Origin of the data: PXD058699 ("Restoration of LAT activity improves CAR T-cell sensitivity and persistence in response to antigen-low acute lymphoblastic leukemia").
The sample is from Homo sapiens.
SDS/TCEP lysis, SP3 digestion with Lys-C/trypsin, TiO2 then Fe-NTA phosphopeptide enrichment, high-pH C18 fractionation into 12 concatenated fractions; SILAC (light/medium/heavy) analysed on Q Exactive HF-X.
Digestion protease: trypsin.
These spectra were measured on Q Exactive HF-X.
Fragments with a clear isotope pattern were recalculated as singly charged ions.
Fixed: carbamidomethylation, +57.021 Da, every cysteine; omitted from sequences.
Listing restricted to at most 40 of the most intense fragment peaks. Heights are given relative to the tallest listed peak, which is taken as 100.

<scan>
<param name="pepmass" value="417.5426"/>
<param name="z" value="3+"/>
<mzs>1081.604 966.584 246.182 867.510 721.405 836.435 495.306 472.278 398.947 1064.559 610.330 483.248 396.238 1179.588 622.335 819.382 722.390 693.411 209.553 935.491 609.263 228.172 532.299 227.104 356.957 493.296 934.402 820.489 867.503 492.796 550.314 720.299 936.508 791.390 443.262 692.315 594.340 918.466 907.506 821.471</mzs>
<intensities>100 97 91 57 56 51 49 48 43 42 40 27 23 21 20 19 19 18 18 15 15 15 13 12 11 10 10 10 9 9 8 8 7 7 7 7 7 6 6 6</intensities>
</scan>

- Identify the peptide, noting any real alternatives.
  1. ADVGRLS(ph)PEVK (secure, 99%)

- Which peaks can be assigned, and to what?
  y10-H3PO4 1081.60
y9-H3PO4 966.58
y2 246.18
y8-H3PO4 867.51
y4 472.28
y9 1064.56
y8^2+ 483.25
y10 1179.59
y2-H2O 228.17
int. PE 227.10
b6-H2O 594.34